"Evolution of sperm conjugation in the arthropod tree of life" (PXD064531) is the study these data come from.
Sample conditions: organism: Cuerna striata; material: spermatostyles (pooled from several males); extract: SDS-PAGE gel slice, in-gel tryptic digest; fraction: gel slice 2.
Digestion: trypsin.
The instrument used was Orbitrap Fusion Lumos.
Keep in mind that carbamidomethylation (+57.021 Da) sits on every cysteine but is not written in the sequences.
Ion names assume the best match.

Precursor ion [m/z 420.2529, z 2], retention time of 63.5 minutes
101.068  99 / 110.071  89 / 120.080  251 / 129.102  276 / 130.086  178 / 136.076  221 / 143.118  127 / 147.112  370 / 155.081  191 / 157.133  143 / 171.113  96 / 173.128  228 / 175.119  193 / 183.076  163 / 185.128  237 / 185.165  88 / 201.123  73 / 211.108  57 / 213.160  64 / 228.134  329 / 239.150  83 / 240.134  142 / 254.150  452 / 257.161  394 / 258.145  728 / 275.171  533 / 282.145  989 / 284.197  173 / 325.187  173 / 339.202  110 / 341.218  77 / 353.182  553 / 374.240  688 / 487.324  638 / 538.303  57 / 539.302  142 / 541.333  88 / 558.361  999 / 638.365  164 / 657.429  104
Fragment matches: 129.102 -> y1-H2O, 130.086 -> y1-NH3, 143.118 -> int AV-CO, 147.112 -> y1, 155.081 -> a2, 157.133 -> int AL-CO, 171.113 -> int AV, 183.076 -> b2, 185.128 -> int AL, 185.165 -> int LV-CO, 213.160 -> int LV, 228.134 -> int VQ, 254.150 -> a3, 257.161 -> y2-H2O, 258.145 -> y2-NH3, 275.171 -> y2, 282.145 -> b3, 284.197 -> int VAL, 325.187 -> a4, 341.218 -> int LVQ, 353.182 -> b4, 374.240 -> y3, 487.324 -> y4, 541.333 -> y5-NH3, 558.361 -> y5, 657.429 -> y6
Sequence: (-17.03)-QAVALVQK (prob. 99%)
Mods: cyclisation to pyroglutamate on the N-terminus
Molecular formula: C38H66N10O11
Explained intensity: 82%
Backbone bonds with an ion: 6 of 7
Protein match: Uncharacterized protein (g.10978, A0A1B6GWP5)
Position in protein: 96-103
Measured neutral mass: 838.491 Da